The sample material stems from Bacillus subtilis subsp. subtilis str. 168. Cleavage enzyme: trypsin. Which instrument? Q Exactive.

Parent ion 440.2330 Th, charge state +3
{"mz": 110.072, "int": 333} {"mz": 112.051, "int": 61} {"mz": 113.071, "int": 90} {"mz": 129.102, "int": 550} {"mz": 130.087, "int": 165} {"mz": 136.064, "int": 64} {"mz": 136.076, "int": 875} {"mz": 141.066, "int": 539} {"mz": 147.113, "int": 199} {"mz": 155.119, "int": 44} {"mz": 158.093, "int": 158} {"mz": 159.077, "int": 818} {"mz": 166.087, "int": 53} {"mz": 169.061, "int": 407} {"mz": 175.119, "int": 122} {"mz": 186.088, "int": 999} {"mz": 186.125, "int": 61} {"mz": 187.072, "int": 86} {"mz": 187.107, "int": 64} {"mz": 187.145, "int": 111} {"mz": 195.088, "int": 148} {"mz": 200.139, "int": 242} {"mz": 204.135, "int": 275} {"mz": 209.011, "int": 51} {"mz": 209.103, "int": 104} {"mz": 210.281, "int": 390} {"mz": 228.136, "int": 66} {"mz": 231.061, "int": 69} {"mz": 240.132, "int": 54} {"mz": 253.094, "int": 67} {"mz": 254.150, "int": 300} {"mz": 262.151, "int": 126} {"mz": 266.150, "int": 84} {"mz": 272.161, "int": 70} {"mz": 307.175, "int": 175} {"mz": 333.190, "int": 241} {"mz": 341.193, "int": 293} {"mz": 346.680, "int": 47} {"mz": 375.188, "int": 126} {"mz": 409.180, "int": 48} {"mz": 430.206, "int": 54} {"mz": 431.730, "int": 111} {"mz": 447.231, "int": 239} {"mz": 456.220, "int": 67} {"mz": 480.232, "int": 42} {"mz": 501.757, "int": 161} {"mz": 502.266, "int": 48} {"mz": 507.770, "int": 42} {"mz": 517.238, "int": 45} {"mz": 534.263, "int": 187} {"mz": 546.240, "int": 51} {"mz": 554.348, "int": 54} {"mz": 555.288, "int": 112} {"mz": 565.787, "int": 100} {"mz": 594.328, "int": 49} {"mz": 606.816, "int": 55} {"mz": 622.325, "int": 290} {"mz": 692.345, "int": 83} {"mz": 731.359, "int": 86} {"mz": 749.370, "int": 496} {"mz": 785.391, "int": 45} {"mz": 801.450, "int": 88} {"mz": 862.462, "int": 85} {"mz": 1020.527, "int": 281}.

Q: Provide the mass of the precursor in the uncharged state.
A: That works out to 1317.677 Da: (m/z − 1.00728) × 3.

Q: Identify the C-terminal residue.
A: Lysine [K].

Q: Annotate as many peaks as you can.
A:
b2	186.088
y1-H2O	129.102
y7	749.370
b2-NH3	169.061
Imm-H	110.072
internal IGT-H2O	254.150
y3	341.193
y10	1020.527
y2	204.135
y1	147.113
y1-NH3	130.087
y10-H2O^2	501.757
a2	158.093
y7^2	375.188
y5	555.288
y8^2	431.730
y7-H2O	731.359
y8	862.462
y6	692.345
internal IGT	272.161
y4	456.220
y2-NH3	187.107
y2-H2O	186.125
internal GHVD	409.180
y6^2	346.680

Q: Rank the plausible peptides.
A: ANIGTIGHVDHGK, 0.99